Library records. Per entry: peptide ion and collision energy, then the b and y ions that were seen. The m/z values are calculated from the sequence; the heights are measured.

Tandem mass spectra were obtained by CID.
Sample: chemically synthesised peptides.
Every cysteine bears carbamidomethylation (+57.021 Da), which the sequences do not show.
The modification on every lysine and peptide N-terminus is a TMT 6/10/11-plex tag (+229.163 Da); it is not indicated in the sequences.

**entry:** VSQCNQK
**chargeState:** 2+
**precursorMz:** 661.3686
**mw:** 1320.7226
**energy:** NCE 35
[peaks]
peak 329.239 I=280 b_1
peak 376.276 I=200 y_1
peak 416.271 I=90 b_2
peak 497.253 I=20 y_6++
peak 504.334 I=110 y_2
peak 544.329 I=180 b_3
peak 618.377 I=220 y_3
peak 704.360 I=90 b_4
peak 778.408 I=170 y_4
peak 818.403 I=100 b_5
peak 906.466 I=120 y_5
peak 946.461 I=140 b_6
peak 993.498 I=1000 y_6

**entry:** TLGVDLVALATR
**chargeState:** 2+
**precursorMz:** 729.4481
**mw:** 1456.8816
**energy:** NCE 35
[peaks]
peak 276.167 I=20 y_2
peak 315.700 I=30 y_6++
peak 331.218 I=238 b_1
peak 347.204 I=40 y_3
peak 372.242 I=20 y_7++
peak 429.756 I=20 y_8++
peak 444.302 I=198 b_2
peak 460.288 I=49 y_4
peak 501.323 I=208 b_3
peak 531.325 I=139 y_5
peak 600.392 I=178 b_4
peak 630.393 I=99 y_6
peak 715.419 I=1000 b_5
peak 743.477 I=990 y_7
peak 828.503 I=337 b_6
peak 858.504 I=277 y_8
peak 927.571 I=248 b_7
peak 957.573 I=129 y_9
peak 998.608 I=307 b_8
peak 1014.594 I=525 y_10
peak 1111.692 I=158 b_9
peak 1127.678 I=406 y_11
peak 1182.729 I=119 b_10
peak 1283.777 I=79 b_11

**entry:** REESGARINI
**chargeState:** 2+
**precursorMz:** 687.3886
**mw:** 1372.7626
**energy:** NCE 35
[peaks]
peak 386.271 I=91 b_1
peak 508.278 I=182 b_7++
peak 515.314 I=68 b_2
peak 564.820 I=45 b_8++
peak 586.367 I=23 y_5
peak 621.841 I=1000 b_9++
peak 643.389 I=68 y_6
peak 644.357 I=136 b_3
peak 730.421 I=182 y_7
peak 731.389 I=68 b_4
peak 859.463 I=91 y_8
peak 988.506 I=114 y_9

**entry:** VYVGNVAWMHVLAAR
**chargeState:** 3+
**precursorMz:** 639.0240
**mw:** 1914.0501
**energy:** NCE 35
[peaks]
peak 246.156 I=30 y_2
peak 317.193 I=100 y_3
peak 329.239 I=30 b_1
peak 333.706 I=270 y_6++
peak 399.226 I=120 y_7++
peak 430.277 I=450 y_4
peak 492.302 I=340 b_2
peak 527.784 I=210 y_9++
peak 529.346 I=570 y_5
peak 577.319 I=80 y_10++
peak 591.370 I=190 b_3
peak 648.392 I=100 b_4
peak 662.851 I=30 y_12++
peak 666.405 I=1000 y_6
peak 693.863 I=450 b_10++
peak 712.385 I=20 y_13++
peak 743.397 I=400 b_11++
peak 762.435 I=780 b_5
peak 793.917 I=60 y_14++
peak 797.445 I=610 y_7
peak 799.939 I=220 b_12++
peak 835.458 I=180 b_13++
peak 861.503 I=280 b_6
peak 870.977 I=90 b_14++
peak 932.540 I=820 b_7
peak 983.524 I=500 y_8
peak 1054.562 I=180 y_9
peak 1118.620 I=140 b_8
peak 1249.660 I=140 b_9